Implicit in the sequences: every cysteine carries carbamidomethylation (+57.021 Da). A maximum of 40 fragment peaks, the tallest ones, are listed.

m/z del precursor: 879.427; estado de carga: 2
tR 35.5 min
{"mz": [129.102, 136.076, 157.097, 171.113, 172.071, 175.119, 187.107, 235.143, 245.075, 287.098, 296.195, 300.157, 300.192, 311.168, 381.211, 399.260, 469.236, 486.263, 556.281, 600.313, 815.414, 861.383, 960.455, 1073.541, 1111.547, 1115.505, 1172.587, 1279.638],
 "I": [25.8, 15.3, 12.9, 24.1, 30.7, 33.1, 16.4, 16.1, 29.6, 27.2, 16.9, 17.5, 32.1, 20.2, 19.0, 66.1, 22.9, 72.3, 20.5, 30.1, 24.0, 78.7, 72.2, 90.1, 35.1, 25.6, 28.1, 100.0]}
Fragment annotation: y5 at 486.263, y6 +N at 600.313, y8 +TC at 861.383, y9 +V at 960.455, y10 +I at 1073.541, y11 +V at 1172.587, b2 +NG at 172.071, b3 +D at 287.098, y1-H2O at 129.102, y5-NH3 at 469.236, internal-PTT at 300.157
Peptide call: NGDPTTVIVTCNPNGAK - confident, 99%
Modifications: only the fixed ones
Monoisotopic mass: 1756.8414 Da
Explained intensity: 49%
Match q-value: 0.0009
Order taken from the database: N1-G2, P4-T6, T10-C11, P13-K17

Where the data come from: Organism of origin: Phaeocystis antarctica. The digesting enzyme was trypsin. Spectrometer: Q Exactive.